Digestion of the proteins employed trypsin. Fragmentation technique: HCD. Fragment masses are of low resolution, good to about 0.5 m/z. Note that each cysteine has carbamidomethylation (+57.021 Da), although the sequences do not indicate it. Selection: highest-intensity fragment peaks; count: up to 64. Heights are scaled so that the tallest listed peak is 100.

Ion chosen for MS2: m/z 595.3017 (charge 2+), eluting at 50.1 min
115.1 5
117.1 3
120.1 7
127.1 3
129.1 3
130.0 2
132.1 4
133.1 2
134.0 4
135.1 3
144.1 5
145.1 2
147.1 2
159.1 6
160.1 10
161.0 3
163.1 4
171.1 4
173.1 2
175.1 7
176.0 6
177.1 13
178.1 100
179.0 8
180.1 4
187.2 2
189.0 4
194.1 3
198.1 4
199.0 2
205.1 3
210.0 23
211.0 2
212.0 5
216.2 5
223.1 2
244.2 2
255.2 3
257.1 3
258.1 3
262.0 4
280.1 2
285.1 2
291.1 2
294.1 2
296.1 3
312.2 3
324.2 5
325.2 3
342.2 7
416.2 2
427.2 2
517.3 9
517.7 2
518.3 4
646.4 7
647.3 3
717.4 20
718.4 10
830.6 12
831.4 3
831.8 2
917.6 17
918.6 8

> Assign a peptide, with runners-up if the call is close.
GSQSIAEGWVR
Reliability: confident, 99%

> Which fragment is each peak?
{"175.1": "y1", "517.3": "y4", "646.4": "y5", "717.4": "y6", "830.6": "y7", "917.6": "y8", "127.1": "b2-H2O", "255.2": "b3-H2O", "342.2": "b4-H2O", "117.1": "a2", "159.1": "immonium W", "647.3": "y5 iso1", "718.4": "y6 iso1", "831.4": "y7 iso1", "918.6": "y8 iso1"}

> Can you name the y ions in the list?
y1, y4, y5, y6, y7 and y8.

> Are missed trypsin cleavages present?
The peptide contains none.

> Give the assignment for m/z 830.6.
What appears at m/z 830.6 is y7, namely the last 7 residues (IAEGWVR), charge 1+.